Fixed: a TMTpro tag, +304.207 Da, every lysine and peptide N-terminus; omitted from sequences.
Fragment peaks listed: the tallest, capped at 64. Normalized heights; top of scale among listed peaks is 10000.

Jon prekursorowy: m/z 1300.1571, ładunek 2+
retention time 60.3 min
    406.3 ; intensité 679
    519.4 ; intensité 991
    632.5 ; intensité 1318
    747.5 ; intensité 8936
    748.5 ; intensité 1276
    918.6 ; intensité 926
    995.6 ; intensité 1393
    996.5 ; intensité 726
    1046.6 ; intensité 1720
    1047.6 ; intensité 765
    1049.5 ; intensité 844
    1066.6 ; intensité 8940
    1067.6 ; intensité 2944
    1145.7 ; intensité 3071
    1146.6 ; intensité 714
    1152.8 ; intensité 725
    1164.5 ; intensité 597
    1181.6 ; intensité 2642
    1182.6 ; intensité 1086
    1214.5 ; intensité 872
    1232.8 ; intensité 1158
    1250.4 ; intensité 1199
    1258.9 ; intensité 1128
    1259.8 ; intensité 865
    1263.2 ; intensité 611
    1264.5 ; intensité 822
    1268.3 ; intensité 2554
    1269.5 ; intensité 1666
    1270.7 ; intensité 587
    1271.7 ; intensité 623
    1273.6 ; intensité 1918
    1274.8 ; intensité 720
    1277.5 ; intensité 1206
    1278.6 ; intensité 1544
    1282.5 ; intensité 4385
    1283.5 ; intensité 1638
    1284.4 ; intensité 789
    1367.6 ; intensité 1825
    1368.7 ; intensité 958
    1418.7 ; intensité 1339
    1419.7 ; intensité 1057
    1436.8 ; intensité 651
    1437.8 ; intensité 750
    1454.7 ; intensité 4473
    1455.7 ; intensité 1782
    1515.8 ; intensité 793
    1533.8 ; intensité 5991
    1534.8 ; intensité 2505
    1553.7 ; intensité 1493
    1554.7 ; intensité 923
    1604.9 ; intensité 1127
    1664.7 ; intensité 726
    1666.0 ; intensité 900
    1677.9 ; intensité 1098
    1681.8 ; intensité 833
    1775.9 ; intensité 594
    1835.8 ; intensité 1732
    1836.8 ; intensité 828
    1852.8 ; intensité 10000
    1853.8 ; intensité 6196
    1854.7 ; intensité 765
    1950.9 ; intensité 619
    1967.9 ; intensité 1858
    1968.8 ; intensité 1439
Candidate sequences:
1. TIIDGNQVSGEDAGNNFFLQR | 99%
Chemical formula: C106[13C]7H176N30[15N]2O38; Mass error: -0.1 ppm; Matched intensity: 78%; Backbone bonds with an ion: 12 of 20; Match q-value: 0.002; Observed mass: 2598.300 Da; Residues the ladder does not order: G5-N6, G10-E11, G14-N15, N16-R21
Labelled peaks: 1852.8 y17, 1066.6 y9, 747.5 b4, 1853.8 y17 M+1, 1533.8 b12, 1454.7 y13, 1145.7 b8, 1067.6 y9 M+1, 1181.6 y10, 1534.8 b12 M+1, 1967.9 y18, 1367.6 y12, 1455.7 y13 M+1, 1835.8 y17-NH3, 1046.6 b7, 1553.7 y14, 1968.8 y18 M+1, 995.6 y8, 1418.7 b11, 632.5 b3, 748.5 b4 M+1, 1232.8 b9, 1604.9 b13, 1182.6 y10 M+1, 1419.7 b11 M+1, 519.4 b2, 1368.7 y12 M+1, 918.6 b6, 1554.7 y14 M+1, 1049.5 y9-NH3, 1681.8 y15, 1836.8 y17-NH3 M+1, 1515.8 b12-H2O, 1047.6 b7 M+1, 1437.8 y13-NH3, 996.5 y8 M+1, 1664.7 y15-NH3, 1146.6 b8 M+1, 406.3 b1, 1436.8 y13-H2O, 1271.7 b10-H2O, 1950.9 y18-NH3, 1164.5 y10-NH3, 1775.9 b15

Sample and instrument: organism=Homo sapiens. Recorded for this sample: strain: HEK293T; material: cultured cells; extract: AHA-labelled newly synthesized proteins, streptavidin enrichment. Enzymatic digestion was performed using trypsin. Instrument: Orbitrap Fusion Lumos (fragmentation by CID). Low-resolution MS/MS; allow 0.5 m/z on fragment masses.